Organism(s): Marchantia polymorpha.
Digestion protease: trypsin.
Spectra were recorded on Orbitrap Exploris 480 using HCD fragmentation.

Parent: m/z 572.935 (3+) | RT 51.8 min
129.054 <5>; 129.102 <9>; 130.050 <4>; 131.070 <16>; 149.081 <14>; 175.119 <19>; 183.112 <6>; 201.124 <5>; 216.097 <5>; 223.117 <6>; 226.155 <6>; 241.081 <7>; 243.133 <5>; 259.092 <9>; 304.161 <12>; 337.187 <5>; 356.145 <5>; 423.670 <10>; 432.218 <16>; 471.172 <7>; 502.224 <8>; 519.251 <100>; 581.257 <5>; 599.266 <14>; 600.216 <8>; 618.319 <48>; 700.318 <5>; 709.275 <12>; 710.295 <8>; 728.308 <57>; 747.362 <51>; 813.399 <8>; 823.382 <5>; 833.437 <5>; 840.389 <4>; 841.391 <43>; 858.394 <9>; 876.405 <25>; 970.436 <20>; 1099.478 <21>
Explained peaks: y1 +R at 175.119, y2 +E at 304.161, y3 +Q at 432.218, y4 +S at 519.251, y5 +V at 618.319, y6 +E at 747.362, y7 +E at 876.405, b2 +KP at 226.155, b5 +EED at 599.266, b6 +E at 728.308, b7 +L at 841.391, b8 +E at 970.436, b9 +E at 1099.478, y4-17 at 502.224, y7-18 at 858.394, b3-18 at 337.187, b5-18 at 581.257, b6-18 at 710.295, b6-17(2+) at 356.145, b7-18 at 823.382, a6 at 700.318, a7 at 813.399, int SQ at 216.097, int EE-18 at 241.081, int EL at 243.133, int EE at 259.092, int PEED at 471.172, int PEEDE at 600.216
Interpretation: KPEEDELEEVSQER [0.99]
Modified residues: none
Intensity explained: 85%
Protein: Kinesin-like calmodulin-binding protein (AXG93_4225s1170, A0A176WSK4)
Position in protein: 1428-1441
Observed mass: 1715.783 Da
Residues the ladder does not order: K1-P2, E3-D5